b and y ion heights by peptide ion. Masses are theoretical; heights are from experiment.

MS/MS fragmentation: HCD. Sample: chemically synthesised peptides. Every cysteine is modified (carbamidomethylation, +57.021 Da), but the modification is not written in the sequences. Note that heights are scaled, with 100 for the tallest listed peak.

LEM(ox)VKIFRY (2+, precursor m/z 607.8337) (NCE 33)
182.081 17 y1
243.134 45 b2
338.182 9 y2
363.719 11 y5++
390.169 42 b3
413.253 4 y6++
485.251 40 y3
486.770 78 y7++
489.238 8 b4
517.297 11 b8++
551.292 42 y8++
598.335 75 y4
726.430 100 y5
730.417 5 b6
825.498 61 y6
972.534 27 y7
1101.576 4 y8

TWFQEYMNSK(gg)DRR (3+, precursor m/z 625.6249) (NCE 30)
166.114 1 y2++
175.119 2 y1
288.134 16 b2
331.220 7 y2
510.754 2 y7++
592.285 7 y8++
656.807 9 y9++
720.836 21 y10++
794.370 100 y11++
887.410 5 y12++

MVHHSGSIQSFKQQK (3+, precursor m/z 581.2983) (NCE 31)
147.113 30 y1
368.175 60 b3
368.663 20 b7++
383.216 10 y6++
403.230 10 y3
489.235 20 b9++
531.325 20 y4
619.330 60 y11++
678.393 20 y5
687.860 100 y12++
736.320 40 b7
756.389 30 y13++
765.425 70 y6
849.404 20 b8
893.484 30 y7

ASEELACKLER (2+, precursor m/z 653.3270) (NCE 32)
159.076 14 b2
175.119 31 y1
288.119 13 b3
304.162 17 y2
353.189 4 y5++
388.708 5 y6++
417.162 28 b4
417.246 15 y3
445.250 19 y7++
509.771 24 y8++
530.246 8 b5
545.341 14 y4
574.292 31 y9++
601.283 5 b6
617.808 36 y10++
705.371 49 y5
776.408 100 y6
889.492 48 y7
1002.492 5 b9
1018.535 25 y8
1131.535 6 b10
1147.578 11 y9

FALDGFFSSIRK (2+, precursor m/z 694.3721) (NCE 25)
147.113 4 y1
219.113 71 b2
303.214 8 y2
332.197 15 b3
416.298 3 y3
447.224 34 b4
471.264 17 y8++
503.330 11 y4
504.245 6 b5
528.777 19 y9++
585.319 100 y10++
590.362 31 y5
620.838 34 y11++
651.314 9 b6
737.430 47 y6
798.382 3 b7
884.499 15 y7
885.414 1 b8
941.520 53 y8
1056.547 45 y9
1169.631 22 y10
1240.668 3 y11
1241.631 4 b11

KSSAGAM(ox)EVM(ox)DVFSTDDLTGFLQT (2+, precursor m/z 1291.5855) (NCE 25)
248.124 78 y2
361.208 48 y3
374.203 16 b4
502.262 14 b6
508.277 12 y4
565.298 29 y5
649.297 26 b7
666.346 45 y6
778.340 17 b8
779.430 12 y7
877.408 59 b9
894.457 11 y8
902.374 45 b17++
958.916 26 b18++
1009.440 38 b19++
1024.444 28 b10
1037.951 45 b20++
1110.531 10 y10
1111.485 100 b21++
1139.471 17 b11
1168.027 65 b22++
1197.563 31 y11
1232.056 55 b23++
1238.539 73 b12
1344.632 21 y12
1385.608 47 b13

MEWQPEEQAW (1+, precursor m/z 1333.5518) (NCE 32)
205.097 17 y1
261.090 53 b2
276.134 12 y2
404.193 8 y3
447.170 46 b3
533.235 6 y4
575.228 31 b4
672.281 5 b5
759.331 100 y6
801.324 5 b6
930.366 11 b7
1058.425 5 b8
1129.462 5 b9

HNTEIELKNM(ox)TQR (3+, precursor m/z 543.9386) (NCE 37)
175.119 34 y1
252.109 85 b2
303.178 19 y2
333.155 2 y5++
353.157 15 b3
397.203 19 y6++
404.225 38 y3
453.745 9 y7++
482.199 77 b4
518.266 4 y8++
551.261 23 y4
574.808 8 y9++
595.283 64 b5
665.304 100 y5
689.853 8 y11++
724.326 85 b6
746.875 9 y12++
793.398 40 y6
837.410 23 b7
906.483 17 y7
1035.525 15 y8
1148.609 6 y9

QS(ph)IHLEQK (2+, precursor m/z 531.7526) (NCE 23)
147.113 57 y1
275.171 100 y2
296.064 14 b2
327.682 21 y5++
404.214 51 y3
517.298 63 y4
654.357 49 y5
767.441 21 y6
788.334 17 b6
934.439 14 y7